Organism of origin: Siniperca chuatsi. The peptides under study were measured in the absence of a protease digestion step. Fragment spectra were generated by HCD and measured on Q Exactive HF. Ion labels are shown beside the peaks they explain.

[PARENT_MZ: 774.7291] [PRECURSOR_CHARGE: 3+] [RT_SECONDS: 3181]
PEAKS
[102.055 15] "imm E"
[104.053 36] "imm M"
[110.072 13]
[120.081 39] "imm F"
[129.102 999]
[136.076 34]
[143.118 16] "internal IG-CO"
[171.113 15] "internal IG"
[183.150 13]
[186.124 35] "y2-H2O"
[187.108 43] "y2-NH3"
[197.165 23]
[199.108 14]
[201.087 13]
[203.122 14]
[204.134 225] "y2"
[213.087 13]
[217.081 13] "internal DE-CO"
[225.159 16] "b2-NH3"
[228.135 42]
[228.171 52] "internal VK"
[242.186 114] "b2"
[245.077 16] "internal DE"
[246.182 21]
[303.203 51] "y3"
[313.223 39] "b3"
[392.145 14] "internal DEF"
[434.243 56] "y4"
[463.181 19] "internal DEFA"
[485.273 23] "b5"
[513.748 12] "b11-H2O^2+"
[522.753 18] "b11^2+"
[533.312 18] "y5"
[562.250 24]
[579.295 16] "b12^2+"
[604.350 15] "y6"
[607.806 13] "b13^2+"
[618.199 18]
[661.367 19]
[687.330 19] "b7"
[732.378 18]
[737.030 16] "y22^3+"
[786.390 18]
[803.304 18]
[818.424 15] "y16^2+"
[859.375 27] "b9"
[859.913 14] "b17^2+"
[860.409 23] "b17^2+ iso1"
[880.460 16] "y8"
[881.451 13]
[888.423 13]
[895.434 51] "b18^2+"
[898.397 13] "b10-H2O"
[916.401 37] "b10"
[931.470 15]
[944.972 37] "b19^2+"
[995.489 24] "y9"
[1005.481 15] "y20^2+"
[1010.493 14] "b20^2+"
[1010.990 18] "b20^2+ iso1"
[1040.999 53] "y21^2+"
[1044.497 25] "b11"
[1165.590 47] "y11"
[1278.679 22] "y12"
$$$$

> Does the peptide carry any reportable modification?
None.

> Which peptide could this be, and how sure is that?
LKAGDSDGDGKIGIDEFAVMVKG
Confidence: secure, 99%